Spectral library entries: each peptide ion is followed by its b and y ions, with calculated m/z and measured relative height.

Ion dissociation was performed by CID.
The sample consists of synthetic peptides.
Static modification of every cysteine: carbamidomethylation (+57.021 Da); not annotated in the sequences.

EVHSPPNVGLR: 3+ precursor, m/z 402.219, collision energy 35
175.119	5	y1
222.650	6	y4²⁺
288.203	17	y2
324.161	6	b6²⁺
328.198	2	y6²⁺
345.224	100	y3
376.724	3	y7²⁺
381.182	14	b7²⁺
430.717	28	b8²⁺
444.293	30	y4
459.227	2	b9²⁺
488.770	2	y9²⁺
558.336	7	y5
761.358	9	b7

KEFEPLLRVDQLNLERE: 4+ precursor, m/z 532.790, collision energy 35
273.648	2	y4²⁺
304.162	5	y2
316.158	1	b5²⁺
330.669	7	y5²⁺
372.700	3	b6²⁺
387.211	2	y6²⁺
433.204	16	y3
452.582	12	b11³⁺
490.277	13	b12³⁺
507.293	3	b8²⁺
546.288	20	y4
556.827	1	b9²⁺
565.986	16	b14³⁺
614.340	6	b10²⁺
631.309	3	b5
660.331	25	y5
661.034	13	b16³⁺
678.370	100	b11²⁺
692.881	2	y11²⁺
734.912	26	b12²⁺
744.393	2	b6
791.933	21	b13²⁺

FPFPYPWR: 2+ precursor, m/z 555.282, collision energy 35
175.119	3	y1
245.128	26	b2
311.161	5	y4²⁺
359.687	16	y5²⁺
361.198	2	y2
392.197	30	b3
433.221	66	y6²⁺
458.251	17	y3
481.748	26	y7²⁺
489.250	4	b4
621.314	12	y4
652.313	8	b5
718.367	100	y5
865.436	30	y6
935.445	2	b7
962.488	3	y7

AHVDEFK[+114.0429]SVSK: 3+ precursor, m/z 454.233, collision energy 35
147.113	8	y1
209.103	21	b2
234.145	31	y2
276.624	2	b5²⁺
308.172	9	b3
331.695	23	y5²⁺
333.213	20	y3
350.158	2	b6²⁺
405.229	39	y6²⁺
420.245	100	y4
423.199	40	b4
469.751	13	y7²⁺
471.227	45	b7²⁺
514.743	82	b8²⁺
527.264	7	y8²⁺
552.241	44	b5
564.278	96	b9²⁺
576.798	53	y9²⁺
607.794	14	b10²⁺
645.328	6	y10²⁺
662.383	28	y5
699.310	34	b6
809.452	2	y6
941.448	2	b7

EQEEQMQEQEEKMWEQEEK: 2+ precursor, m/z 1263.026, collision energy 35
387.151	41	b3
405.198	6	y3
516.194	35	b4
533.257	47	y4
644.252	41	b5
662.299	53	y5
775.293	12	b6
848.378	100	y6
875.883	6	y13²⁺
903.351	18	b7
932.380	29	b14²⁺
941.403	18	y14²⁺
979.419	100	y7
996.901	53	b15²⁺
1005.433	82	y15²⁺
1032.394	12	b8
1060.930	24	b16²⁺
1069.954	59	y16²⁺
1107.514	94	y8
1125.452	29	b17²⁺
1134.475	53	y17²⁺
1160.452	12	b9
1189.973	47	b18²⁺
1198.505	59	y18²⁺
1236.557	100	y9
1289.495	12	b10
1365.599	53	y10
1418.538	24	b11
1493.658	59	y11
1546.633	12	b12
1622.700	71	y12
1677.673	35	b13
1750.759	35	y13
1863.752	47	b14
1881.799	35	y14
1992.795	47	b15

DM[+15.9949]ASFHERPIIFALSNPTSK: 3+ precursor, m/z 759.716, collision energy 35
234.145	3	y2
263.070	11	b2
334.107	5	b3
335.193	3	y3
421.139	5	b4
432.245	16	y4
482.759	5	y9²⁺
495.709	16	b8²⁺
544.235	11	b9²⁺
546.288	18	y5
568.207	8	b5
595.843	5	y11²⁺
600.777	42	b10²⁺
633.320	37	y6
644.369	16	y12²⁺
657.319	66	b11²⁺
705.266	29	b6
722.420	39	y13²⁺
730.853	53	b12²⁺
746.404	39	y7
766.372	18	b13²⁺
786.941	21	y14²⁺
817.441	42	y8
822.914	34	b14²⁺
834.309	13	b7
855.470	82	y15²⁺
866.430	26	b15²⁺
923.451	26	b16²⁺
929.005	50	y16²⁺
964.510	58	y9
971.978	3	b17²⁺
972.521	84	y17²⁺
990.410	13	b8
1008.039	100	y18²⁺
1022.501	11	b18²⁺
1066.017	8	b19²⁺
1077.594	16	y10
1087.463	3	b9
1200.547	3	b10
1287.731	13	y12
1313.631	5	b11

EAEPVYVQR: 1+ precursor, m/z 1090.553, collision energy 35
565.309	2	y4
689.314	3	b6
761.430	100	y6
788.383	4	b7
890.473	2	y7
916.441	2	b8
961.510	36	y8

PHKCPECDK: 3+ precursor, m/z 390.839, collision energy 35
147.113	9	y1
235.119	22	b2
262.140	20	y2
276.110	5	y4²⁺
310.652	5	b5²⁺
324.637	18	y5²⁺
363.214	5	b3
375.174	21	b6²⁺
404.652	7	y6²⁺
422.170	8	y3
455.189	3	b7²⁺
468.699	43	y7²⁺
512.702	42	b8²⁺
523.245	8	b4
537.229	100	y8²⁺
551.213	11	y4
648.266	8	y5
749.340	2	b6
808.296	2	y6

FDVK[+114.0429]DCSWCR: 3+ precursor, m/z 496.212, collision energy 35
175.119	7	y1
261.118	7	y3²⁺
263.103	19	b2
302.658	2	b4²⁺
304.634	5	y4²⁺
335.150	15	y2
360.172	4	b5²⁺
362.171	8	b3
384.649	11	y5²⁺
440.187	8	b6²⁺
442.163	10	y6²⁺
483.703	17	b7²⁺
521.229	28	y3
563.232	46	y7²⁺
576.743	4	b8²⁺
604.309	10	b4
608.261	23	y4
612.766	100	y8²⁺
656.758	4	b9²⁺
670.280	24	y9²⁺
719.336	5	b5
768.292	3	y5
879.367	2	b6
883.319	3	y6
966.399	1	b7

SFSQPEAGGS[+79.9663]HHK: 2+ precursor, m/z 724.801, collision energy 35
235.108	1	b2
451.679	1	y8²⁺
607.751	2	y11²⁺
676.294	100	b6
702.272	3	y6
773.309	1	y7
902.352	2	y8
999.404	5	y9